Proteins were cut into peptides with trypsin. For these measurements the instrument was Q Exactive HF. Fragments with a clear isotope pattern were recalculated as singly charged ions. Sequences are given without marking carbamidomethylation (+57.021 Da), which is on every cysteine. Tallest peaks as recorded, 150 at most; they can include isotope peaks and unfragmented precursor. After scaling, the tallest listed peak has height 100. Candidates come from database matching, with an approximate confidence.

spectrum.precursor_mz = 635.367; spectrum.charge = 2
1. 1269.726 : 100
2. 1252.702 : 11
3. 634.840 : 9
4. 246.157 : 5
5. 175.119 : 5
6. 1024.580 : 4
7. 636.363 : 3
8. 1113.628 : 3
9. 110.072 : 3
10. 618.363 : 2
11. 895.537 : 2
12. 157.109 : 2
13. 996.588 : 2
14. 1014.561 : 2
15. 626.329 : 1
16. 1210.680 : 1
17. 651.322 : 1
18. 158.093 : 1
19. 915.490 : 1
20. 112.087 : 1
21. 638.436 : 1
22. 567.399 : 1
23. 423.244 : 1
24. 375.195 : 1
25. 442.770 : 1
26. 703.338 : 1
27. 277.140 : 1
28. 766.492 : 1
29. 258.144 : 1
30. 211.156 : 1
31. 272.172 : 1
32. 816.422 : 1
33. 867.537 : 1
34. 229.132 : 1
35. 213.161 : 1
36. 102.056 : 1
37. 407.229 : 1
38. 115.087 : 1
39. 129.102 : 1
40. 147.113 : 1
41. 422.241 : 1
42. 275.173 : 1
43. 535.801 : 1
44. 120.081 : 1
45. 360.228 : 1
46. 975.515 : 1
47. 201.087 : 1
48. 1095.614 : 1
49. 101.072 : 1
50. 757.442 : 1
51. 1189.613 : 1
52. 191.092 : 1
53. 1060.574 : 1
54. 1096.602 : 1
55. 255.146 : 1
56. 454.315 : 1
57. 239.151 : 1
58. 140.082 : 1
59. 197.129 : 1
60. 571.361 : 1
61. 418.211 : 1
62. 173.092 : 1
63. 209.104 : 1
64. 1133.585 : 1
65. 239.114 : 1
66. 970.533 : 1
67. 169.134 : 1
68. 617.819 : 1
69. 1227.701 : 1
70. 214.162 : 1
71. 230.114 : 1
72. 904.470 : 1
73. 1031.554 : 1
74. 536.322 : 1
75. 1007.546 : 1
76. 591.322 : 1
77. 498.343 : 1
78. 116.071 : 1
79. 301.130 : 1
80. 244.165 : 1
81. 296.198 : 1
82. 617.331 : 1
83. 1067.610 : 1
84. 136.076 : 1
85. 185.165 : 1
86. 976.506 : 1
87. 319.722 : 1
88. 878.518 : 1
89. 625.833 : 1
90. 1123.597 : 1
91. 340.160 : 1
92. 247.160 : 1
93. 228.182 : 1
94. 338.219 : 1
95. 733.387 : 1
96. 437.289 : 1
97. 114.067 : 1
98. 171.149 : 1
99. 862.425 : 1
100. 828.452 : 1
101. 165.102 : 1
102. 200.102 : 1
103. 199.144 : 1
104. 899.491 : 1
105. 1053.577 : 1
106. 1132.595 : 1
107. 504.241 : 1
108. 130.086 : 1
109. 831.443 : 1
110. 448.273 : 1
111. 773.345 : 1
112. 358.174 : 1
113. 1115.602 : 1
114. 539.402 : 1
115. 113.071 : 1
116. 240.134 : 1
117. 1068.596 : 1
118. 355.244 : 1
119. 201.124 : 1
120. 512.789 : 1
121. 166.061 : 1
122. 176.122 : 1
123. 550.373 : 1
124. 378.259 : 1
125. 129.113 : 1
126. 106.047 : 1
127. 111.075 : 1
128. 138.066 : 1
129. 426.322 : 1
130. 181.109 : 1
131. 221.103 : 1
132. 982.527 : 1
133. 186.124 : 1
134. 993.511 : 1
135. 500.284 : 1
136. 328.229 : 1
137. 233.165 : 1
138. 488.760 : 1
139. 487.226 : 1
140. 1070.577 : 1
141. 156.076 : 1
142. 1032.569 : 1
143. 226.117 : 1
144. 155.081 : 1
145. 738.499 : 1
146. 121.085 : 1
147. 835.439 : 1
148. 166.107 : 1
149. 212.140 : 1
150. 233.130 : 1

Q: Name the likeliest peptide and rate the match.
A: RVVVLAQEEAR
Conf.: very strong
Other possibilities: none in contention

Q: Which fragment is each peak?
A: 175.119 [y1 +R] | 246.157 [y2 +A] | 375.195 [y3 +E] | 504.241 [y4 +E] | 703.338 [y6 +AQ] | 816.422 [y7 +L] | 915.490 [y8 +V] | 1014.561 [y9 +V] | 1113.628 [y10 +V] | 355.244 [b3 +RVV] | 454.315 [b4 +V] | 567.399 [b5 +L] | 638.436 [b6 +A] | 319.722 [b6(2+)] | 766.492 [b7 +Q] | 895.537 [b8 +E] | 448.273 [b8(2+)] | 1024.580 [b9 +E] | 512.789 [b9(2+)] | 1095.614 [b10 +A] | 157.109 [y1-18] | 158.093 [y1-17] | 229.132 [y2-17] | 358.174 [y3-17] | 1096.602 [y10-17] | 239.151 [b2-17] | 338.219 [b3-17] | 437.289 [b4-17] | 550.373 [b5-17] | 878.518 [b8-17] | 1007.546 [b9-17] | 129.113 [a1] | 228.182 [a2] | 426.322 [a4] | 539.402 [a5] | 738.499 [a7] | 867.537 [a8] | 996.588 [a9] | 1269.726 [prec] | 101.072 [immonium Q] | 102.056 [immonium E] | 112.087 [immonium R-17] | 176.122 [y1 13C] | 247.160 [y2 13C]